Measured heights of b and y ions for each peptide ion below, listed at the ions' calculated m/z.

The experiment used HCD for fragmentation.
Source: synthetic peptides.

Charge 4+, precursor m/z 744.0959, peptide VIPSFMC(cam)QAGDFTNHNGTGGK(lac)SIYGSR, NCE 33
(175.119 : 24) "y1"
(213.160 : 64) "b2"
(262.151 : 6) "y2"
(319.172 : 40) "y3"
(482.236 : 100) "y4"
(595.320 : 28) "y5"
(682.352 : 74) "y6"
(703.345 : 8) "y13 2+"
(760.366 : 10) "y14 2+"
(884.424 : 13) "y16 2+"
(941.938 : 13) "y17 2+"
(970.448 : 33) "y18 2+"
(996.511 : 19) "y9"
(1005.967 : 15) "y19 2+"
(1154.580 : 15) "y11"
(1268.623 : 21) "y12"
(1289.066 : 18) "y23 2+"

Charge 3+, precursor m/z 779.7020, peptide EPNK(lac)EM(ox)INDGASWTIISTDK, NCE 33
(147.113 : 100) "y1"
(227.103 : 35) "b2"
(450.219 : 44) "y4"
(563.304 : 38) "y5"
(676.388 : 35) "y6"
(777.435 : 59) "y7"
(963.515 : 23) "y8"
(1050.547 : 33) "y9"

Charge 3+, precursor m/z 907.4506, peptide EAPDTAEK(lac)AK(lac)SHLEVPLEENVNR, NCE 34
(175.119 : 14) "y1"
(201.087 : 6) "b2"
(485.751 : 13) "y8 2+"
(502.273 : 6) "y4"
(514.214 : 7) "b5"
(631.316 : 11) "y5"
(724.878 : 6) "y12 2+"
(760.358 : 9) "y6"
(768.394 : 3) "y13 2+"
(868.452 : 6) "y14 2+"
(903.971 : 14) "y15 2+"
(970.495 : 100) "y8"
(1004.029 : 11) "y16 2+"
(1068.550 : 18) "y17 2+"
(1069.564 : 23) "y9"
(1104.069 : 12) "y18 2+"
(1154.593 : 14) "y19 2+"
(1198.606 : 20) "y10"
(1212.106 : 10) "y20 2+"
(1260.632 : 7) "y21 2+"
(1311.690 : 17) "y11"
(1448.749 : 6) "y12"
(1535.781 : 8) "y13"
(1806.934 : 3) "y15"

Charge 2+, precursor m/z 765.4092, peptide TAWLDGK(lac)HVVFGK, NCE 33
(147.113 : 100) "y1"
(173.092 : 25) "b2"
(204.134 : 77) "y2"
(351.203 : 84) "y3"
(359.171 : 61) "b3"
(450.271 : 27) "y4"
(679.367 : 75) "y11 2+"
(686.398 : 44) "y6"
(943.536 : 50) "y8"
(981.479 : 33) "b8"
(1058.563 : 87) "y9"
(1080.547 : 27) "b9"
(1171.647 : 76) "y10"
(1179.616 : 29) "b10"

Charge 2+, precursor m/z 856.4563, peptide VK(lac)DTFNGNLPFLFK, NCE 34
(147.113 : 50) "y1"
(294.181 : 42) "y2"
(300.192 : 61) "b2"
(407.265 : 15) "y3"
(415.219 : 29) "b3"
(468.271 : 6) "y8 2+"
(516.266 : 5) "b4"
(651.386 : 100) "y5"
(764.471 : 9) "y6"
(777.378 : 7) "b6"
(834.399 : 9) "b7"
(935.535 : 18) "y8"
(1049.578 : 40) "y9"
(1196.646 : 17) "y10"
(1297.694 : 9) "y11"
(1412.721 : 29) "y12"

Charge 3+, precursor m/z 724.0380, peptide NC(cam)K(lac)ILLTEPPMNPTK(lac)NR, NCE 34
(175.119 : 49) "y1"
(344.193 : 8) "y5 2+"
(489.278 : 4) "y3"
(515.261 : 14) "y8 2+"
(563.787 : 100) "y9 2+"
(687.378 : 47) "y5"
(801.421 : 28) "y6"
(932.462 : 15) "y7"
(948.517 : 7) "y15 2+"
(1029.515 : 36) "y8"
(1126.567 : 32) "y9"

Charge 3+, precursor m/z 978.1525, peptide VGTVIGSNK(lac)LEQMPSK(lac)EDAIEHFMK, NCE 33
(147.113 : 53) "y1"
(157.097 : 73) "b2"
(258.145 : 66) "b3"
(357.213 : 27) "b4"
(425.222 : 10) "y3"
(470.297 : 14) "b5"
(562.281 : 38) "y4"
(691.323 : 28) "y5"
(752.361 : 32) "y12 2+"
(804.407 : 13) "y6"
(875.444 : 32) "y7"
(928.510 : 9) "b9"
(990.471 : 19) "y8"
(1119.514 : 21) "y9"
(1170.636 : 9) "b11"
(1406.662 : 13) "y11"
(1503.715 : 100) "y12"
(1634.755 : 18) "y13"

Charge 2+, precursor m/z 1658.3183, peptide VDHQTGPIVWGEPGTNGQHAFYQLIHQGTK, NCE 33
(352.162 : 34) "b3"
(433.241 : 25) "y4"
(480.220 : 44) "b4"
(570.299 : 47) "y5"
(638.289 : 66) "b6"
(848.426 : 47) "b8"
(947.495 : 100) "b9"
(1996.999 : 40) "y18"